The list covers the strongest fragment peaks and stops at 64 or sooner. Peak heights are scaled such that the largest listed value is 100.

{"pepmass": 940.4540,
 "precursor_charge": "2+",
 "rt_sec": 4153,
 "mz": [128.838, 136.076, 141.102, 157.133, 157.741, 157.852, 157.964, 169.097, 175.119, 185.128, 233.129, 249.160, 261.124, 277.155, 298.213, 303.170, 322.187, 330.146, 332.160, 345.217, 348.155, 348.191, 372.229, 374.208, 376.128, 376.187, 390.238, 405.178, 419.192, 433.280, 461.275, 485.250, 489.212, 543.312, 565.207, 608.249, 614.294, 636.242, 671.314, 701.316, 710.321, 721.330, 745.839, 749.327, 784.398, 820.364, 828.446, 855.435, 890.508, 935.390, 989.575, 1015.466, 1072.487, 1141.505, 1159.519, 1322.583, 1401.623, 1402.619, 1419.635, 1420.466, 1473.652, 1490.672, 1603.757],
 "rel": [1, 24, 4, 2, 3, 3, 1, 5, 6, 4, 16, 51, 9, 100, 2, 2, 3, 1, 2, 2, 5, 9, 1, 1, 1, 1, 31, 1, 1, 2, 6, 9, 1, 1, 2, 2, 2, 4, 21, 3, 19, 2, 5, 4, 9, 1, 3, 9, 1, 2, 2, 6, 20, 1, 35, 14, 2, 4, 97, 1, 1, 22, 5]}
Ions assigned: imm(Y) at 136.076; internal AP-CO at 141.102; internal IA-CO at 157.133; internal AP at 169.097; y1 at 175.119; internal IA at 185.128; internal PY-CO at 233.129; a2 at 249.160; internal PY at 261.124; b2 at 277.155; y2 at 322.187; internal PYS-H2O at 330.146; internal APY at 332.160; internal PYS at 348.155; internal YIA at 348.191; b3-H2O at 372.229; internal SGC[+57.0215]A at 376.128; b3 at 390.238; internal PYSG at 405.178; internal APYS at 419.192; a4 at 433.280; b4 at 461.275; y3 at 485.250; internal PYSGC[+57.0215] at 565.207; y4 at 614.294; internal PYSGC[+57.0215]A at 636.242; y5 at 671.314; y12-H2O 2+ at 701.316; y12 2+ at 710.321; y13 2+ at 745.839; y6 at 784.398; y7 at 855.435; y8 at 1015.466; y9 at 1072.487; y10-H2O at 1141.505; y10 at 1159.519; y11 at 1322.583; y12-H2O at 1401.623; y12-NH3 at 1402.619; y12 at 1419.635; y13-NH3 at 1473.652; y13 at 1490.672; y14 at 1603.757
Match: LYIAPYSGC[+57.0215]AIGEYFR
Confidence: 99%
Lower-ranked matches: none close
Theoretical neutral mass: 1878.8975 Da; Precursor error: -2.1 ppm; Bond coverage: 14 of 15; Termini: one end was not made by the enzyme

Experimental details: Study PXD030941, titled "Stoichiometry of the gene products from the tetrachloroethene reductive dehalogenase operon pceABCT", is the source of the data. Species: Dehalobacter restrictus. Enzyme: trypsin. These are HCD spectra acquired on Orbitrap Exploris 480.